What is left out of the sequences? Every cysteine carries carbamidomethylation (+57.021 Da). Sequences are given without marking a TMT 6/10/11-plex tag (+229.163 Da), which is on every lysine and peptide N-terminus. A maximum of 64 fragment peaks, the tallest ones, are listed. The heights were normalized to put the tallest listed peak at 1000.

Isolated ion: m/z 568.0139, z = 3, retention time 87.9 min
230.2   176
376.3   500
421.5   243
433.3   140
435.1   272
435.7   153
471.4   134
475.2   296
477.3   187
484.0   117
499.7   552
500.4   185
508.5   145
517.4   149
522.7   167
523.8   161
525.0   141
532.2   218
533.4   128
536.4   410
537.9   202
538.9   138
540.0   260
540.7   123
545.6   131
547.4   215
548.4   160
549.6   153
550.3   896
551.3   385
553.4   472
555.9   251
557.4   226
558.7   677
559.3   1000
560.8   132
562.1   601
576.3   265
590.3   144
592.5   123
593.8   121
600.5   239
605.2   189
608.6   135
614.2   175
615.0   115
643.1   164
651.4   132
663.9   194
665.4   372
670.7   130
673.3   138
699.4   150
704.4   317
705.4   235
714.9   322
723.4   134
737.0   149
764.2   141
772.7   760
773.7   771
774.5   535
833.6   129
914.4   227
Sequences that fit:
  LRQIEEQTVK [98%]
Intensity explained: 24% | From protein: Radixin (Rdx, P26043) | Location: 351-360 | Protein's organism: Mus musculus | Measured neutral mass: 1701.020 Da
Fragment assignments: 376.3 y1, 435.7 b5++, 471.4 a2, 475.2 y2, 499.7 b6++, 559.3 y3-NH3, 562.1 precursor-H2O+++, 576.3 y3, 663.9 b9++, 704.4 y4, 723.4 b4-NH3

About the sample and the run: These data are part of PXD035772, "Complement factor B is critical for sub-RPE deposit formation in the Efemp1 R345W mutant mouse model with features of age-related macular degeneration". The sample was prepared from Mus musculus. The peptides result from digestion with trypsin. Recorded with CID fragmentation (instrument: Orbitrap Fusion Lumos). Low-resolution MS/MS; allow 0.5 m/z on fragment masses.